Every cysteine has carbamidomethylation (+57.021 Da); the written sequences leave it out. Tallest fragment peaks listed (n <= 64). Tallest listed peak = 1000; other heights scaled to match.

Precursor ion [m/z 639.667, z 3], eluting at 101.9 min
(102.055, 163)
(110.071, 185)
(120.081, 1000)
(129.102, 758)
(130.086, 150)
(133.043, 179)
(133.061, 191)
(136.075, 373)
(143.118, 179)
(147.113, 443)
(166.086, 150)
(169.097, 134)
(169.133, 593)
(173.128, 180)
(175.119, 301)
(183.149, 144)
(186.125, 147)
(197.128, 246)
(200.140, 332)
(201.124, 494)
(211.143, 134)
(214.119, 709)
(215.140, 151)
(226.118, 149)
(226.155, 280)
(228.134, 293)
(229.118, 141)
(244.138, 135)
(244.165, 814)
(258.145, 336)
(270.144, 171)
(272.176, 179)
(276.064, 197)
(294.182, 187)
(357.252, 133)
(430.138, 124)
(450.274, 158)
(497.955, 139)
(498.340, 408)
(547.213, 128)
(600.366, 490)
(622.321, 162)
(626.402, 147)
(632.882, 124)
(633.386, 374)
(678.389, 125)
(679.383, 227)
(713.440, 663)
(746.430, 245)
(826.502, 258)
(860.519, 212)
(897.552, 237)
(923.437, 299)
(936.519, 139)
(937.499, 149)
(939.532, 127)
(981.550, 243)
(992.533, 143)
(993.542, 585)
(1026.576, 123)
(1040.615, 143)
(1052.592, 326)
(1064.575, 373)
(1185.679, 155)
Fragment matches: 175.119: y(1), 498.340: y(4), 626.402: y(5), 713.440: y(6), 826.502: y(7), 897.552: y(8), 1026.576: y(9), 276.064: b(2), 547.213: b(5), 430.138: b(4)-H2O, 102.055: E immonium, 133.043: C(cam) immonium
Best candidate: DCTAVVGTSEALSQPLIR
Posterior probability: 0.90
Next best: none found
Modified residues: only the fixed ones
Chemical formula: C80H137N23O29S
Measured neutral mass: 1915.979 Da
Order not shown by the fragments: D1-C2, T3-V5, V6-S9, P15-I17

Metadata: Protein cleavage by trypsin. The technique used to fragment the peptides was HCD.